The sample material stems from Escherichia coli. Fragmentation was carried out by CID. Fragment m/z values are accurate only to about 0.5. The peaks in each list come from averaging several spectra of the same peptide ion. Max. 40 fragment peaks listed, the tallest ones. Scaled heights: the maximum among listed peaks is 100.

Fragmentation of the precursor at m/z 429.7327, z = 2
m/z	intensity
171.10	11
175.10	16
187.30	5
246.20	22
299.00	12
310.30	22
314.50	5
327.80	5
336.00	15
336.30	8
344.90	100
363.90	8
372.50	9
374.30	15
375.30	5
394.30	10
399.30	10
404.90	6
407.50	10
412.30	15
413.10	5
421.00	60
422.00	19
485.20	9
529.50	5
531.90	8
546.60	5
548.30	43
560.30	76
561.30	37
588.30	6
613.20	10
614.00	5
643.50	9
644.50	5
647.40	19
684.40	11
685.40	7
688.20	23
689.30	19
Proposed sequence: GLQWQAR, probability 98%
PTMs: none | Elemental formula: C38H59N13O10 | Matched intensity: 59% | Protein: Protein-L-isoaspartate O-methyltransferase (pcm, P0A7A5) | Protein positions: 108-114
Peak annotations:
  344.90 y5++
  560.30 y4+
  421.00 p-H2O++
  561.30 y4+ isotope
  688.20 y5+
  246.20 y2+
  175.10 y1+
  374.30 y3+
  299.00 b3+
  684.40 b6+
  171.10 b2+
  613.20 b5+
  485.20 b4+
  375.30 y3+ isotope